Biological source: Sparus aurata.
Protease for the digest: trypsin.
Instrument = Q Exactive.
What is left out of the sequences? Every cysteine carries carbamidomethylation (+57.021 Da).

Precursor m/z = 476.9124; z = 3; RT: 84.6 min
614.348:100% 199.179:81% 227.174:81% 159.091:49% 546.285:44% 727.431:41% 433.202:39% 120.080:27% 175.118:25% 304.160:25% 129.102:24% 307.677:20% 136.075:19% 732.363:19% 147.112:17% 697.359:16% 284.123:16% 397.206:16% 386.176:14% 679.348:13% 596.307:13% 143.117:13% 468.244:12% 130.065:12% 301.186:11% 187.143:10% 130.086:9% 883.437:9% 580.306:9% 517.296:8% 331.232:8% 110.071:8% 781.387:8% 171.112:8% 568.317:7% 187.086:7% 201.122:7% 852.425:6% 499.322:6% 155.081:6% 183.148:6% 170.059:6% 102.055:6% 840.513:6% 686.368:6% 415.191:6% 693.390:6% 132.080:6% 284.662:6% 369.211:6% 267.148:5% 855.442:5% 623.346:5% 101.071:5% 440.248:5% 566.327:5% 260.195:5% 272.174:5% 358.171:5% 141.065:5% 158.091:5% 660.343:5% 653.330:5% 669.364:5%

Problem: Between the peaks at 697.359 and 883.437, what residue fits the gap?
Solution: The residue mass of tryptophan (W) is 186.079, which matches the gap of 186.078.

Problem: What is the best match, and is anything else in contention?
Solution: DNRPLTWIEER
P(correct): 99%

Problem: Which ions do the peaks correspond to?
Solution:
102.055	Imm-E
158.091	y1-NH3
159.091	Imm-W
175.118	y1
304.160	y2
358.171	y5-NH3++
386.176	b3
415.191	y3-H2O
433.202	y3
546.285	y4
568.317	a5
596.307	b5
669.364	a6
679.348	b6-H2O
697.359	b6
732.363	y5
855.442	a7
883.437	b7

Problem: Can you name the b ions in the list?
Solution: b3, b5, b6 and b7.

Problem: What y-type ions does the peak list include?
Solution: y1, y2, y3, y4 and y5.

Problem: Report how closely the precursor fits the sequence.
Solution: The theoretical value, m/z 476.9125, yields a relative error of -0.2 ppm.